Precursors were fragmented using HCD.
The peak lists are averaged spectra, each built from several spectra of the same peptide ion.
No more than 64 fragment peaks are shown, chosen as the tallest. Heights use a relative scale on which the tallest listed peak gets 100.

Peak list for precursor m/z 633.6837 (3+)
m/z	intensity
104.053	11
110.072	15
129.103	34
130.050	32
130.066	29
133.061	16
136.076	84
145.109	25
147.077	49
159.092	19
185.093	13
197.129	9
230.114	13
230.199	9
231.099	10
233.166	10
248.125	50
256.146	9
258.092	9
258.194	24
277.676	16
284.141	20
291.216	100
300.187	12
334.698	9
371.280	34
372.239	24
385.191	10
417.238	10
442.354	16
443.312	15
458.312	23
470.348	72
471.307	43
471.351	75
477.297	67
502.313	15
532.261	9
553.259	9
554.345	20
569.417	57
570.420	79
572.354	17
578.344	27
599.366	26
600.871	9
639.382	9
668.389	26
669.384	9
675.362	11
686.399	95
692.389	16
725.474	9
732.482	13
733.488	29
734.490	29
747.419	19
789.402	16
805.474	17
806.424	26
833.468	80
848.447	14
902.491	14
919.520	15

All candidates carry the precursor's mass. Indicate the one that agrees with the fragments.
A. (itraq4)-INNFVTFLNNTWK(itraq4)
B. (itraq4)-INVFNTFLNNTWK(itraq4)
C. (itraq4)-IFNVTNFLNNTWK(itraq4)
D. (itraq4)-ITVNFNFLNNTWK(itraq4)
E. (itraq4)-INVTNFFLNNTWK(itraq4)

The answer is E. Counting the matched b and y ions gives 9 for A, 10 for B, 8 for C, 10 for D and 12 for E.

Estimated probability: 0.99
Explained peaks: y1 at 291.216; y2 at 477.297; y3 at 578.344; y4 at 692.389; y5 at 806.424; y6 at 919.520; b1 at 258.194; b2 at 372.239; b3 at 471.307; b4 at 572.354; b5 at 686.399; b6 at 833.468; y4-NH3 at 675.362; y5-NH3 at 789.402; y6-NH3 at 902.491; b4-H2O at 554.345; b5-H2O at 668.389; a1 at 230.199; a3 at 443.312; a6 at 805.474; imm(W) at 159.092; whole tag at 145.109; b5-H2O M+1 at 669.384